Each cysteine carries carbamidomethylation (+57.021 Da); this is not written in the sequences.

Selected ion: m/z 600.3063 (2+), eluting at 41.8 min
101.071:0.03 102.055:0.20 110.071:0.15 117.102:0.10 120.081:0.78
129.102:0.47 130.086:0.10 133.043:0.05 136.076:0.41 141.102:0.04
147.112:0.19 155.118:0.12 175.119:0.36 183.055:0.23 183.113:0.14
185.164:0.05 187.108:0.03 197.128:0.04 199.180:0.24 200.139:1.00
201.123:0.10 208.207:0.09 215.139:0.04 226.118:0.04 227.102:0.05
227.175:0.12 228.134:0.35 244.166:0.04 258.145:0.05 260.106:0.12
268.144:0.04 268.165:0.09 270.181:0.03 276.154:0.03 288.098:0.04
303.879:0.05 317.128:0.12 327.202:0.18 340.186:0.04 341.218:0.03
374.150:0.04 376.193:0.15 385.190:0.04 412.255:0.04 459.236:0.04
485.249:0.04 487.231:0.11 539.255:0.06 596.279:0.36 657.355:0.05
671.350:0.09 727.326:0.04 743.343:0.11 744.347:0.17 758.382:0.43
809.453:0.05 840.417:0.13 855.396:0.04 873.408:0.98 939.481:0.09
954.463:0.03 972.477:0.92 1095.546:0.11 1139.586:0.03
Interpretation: NLVDSSVYFR
Match confidence: secure
Modifications: none
Chemical formula: C54H82N14O17
Monoisotopic mass: 1198.5982 Da
Precursor mass error: -0.2 ppm
Matched intensity: 54%
Backbone bonds with an ion: 6 of 9
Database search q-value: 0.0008
From protein: BLOC-1-related complex subunit 8 (BORCS8, Q96FH0)
Residues: 76-85
Precursor neutral mass: 1198.598 Da
Order not fixed by the main ion series: N1-L2, S6-V7, Y8-F9
Ions assigned:
101.071:0.03(?) 102.055:0.20(?) 110.071:0.15(?) 117.102:0.10(?) 120.081:0.78(Imm-F)
129.102:0.47(?) 130.086:0.10(?) 133.043:0.05(?) 136.076:0.41(Imm-Y) 141.102:0.04(?)
147.112:0.19(?) 155.118:0.12(?) 175.119:0.36(y1+) 183.055:0.23(?) 183.113:0.14(?)
185.164:0.05(?) 187.108:0.03(int. SV) 197.128:0.04(?) 199.180:0.24(?) 200.139:1.00(a2+)
201.123:0.10(?) 208.207:0.09(?) 215.139:0.04(?) 226.118:0.04(?) 227.102:0.05(?)
227.175:0.12(?) 228.134:0.35(b2+) 244.166:0.04(?) 258.145:0.05(?) 260.106:0.12(?)
268.144:0.04(?) 268.165:0.09(?) 270.181:0.03(?) 276.154:0.03(?) 288.098:0.04(?)
303.879:0.05(?) 317.128:0.12(?) 327.202:0.18(b3+) 340.186:0.04(?) 341.218:0.03(?)
374.150:0.04(?) 376.193:0.15(?) 385.190:0.04(?) 412.255:0.04(?) 459.236:0.04(?)
485.249:0.04(y3+) 487.231:0.11(?) 539.255:0.06(?) 596.279:0.36(?) 657.355:0.05(?)
671.350:0.09(y5+) 727.326:0.04(?) 743.343:0.11(?) 744.347:0.17(?) 758.382:0.43(y6+)
809.453:0.05(?) 840.417:0.13(?) 855.396:0.04(y7-H2O+) 873.408:0.98(y7+) 939.481:0.09(?)
954.463:0.03(y8-H2O+) 972.477:0.92(y8+) 1095.546:0.11(?) 1139.586:0.03(?)

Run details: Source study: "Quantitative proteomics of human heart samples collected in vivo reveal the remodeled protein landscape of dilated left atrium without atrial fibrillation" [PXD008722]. Derived from Homo sapiens. Recorded for this sample: material: right atrium biopsy; clinical group: mitral valve regurgitation; fraction: 8. Cleaved with trypsin. The instrument in this experiment was Q Exactive; ions were fragmented by HCD.